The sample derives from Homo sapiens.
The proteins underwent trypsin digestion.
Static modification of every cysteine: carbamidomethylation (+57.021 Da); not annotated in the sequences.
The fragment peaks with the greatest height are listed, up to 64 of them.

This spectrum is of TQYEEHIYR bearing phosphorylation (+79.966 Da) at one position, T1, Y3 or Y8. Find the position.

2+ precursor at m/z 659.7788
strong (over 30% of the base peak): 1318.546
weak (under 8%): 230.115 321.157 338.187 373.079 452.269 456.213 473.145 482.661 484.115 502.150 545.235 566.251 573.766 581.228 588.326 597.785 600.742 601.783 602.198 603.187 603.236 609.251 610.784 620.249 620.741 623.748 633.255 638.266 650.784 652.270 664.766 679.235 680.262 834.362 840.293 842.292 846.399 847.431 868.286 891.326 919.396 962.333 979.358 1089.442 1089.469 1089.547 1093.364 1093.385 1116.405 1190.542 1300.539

The position is Y3, as in TQY(ph)EEHIYR. A modification at Y3 accounts for b2 at 230.115, y8++ at 609.251 and y7 at 1089.442, whereas one at T1 does not. Y3 fits b3 at 473.145, y4 at 588.326 and b6 at 868.286; the alternative, Y8, fails to.

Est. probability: 0.99
Annotation: 1318.546 = prec; 588.326 = y4; 609.251 = y8++; 600.742 = y8-NH3++; 1089.442 = y7; 473.145 = b3; 650.784 = prec-H2O++; 868.286 = b6; 338.187 = y2; 230.115 = b2; 321.157 = y2-NH3; 846.399 = y6; 610.784 = prec-H3PO4++; 840.293 = a6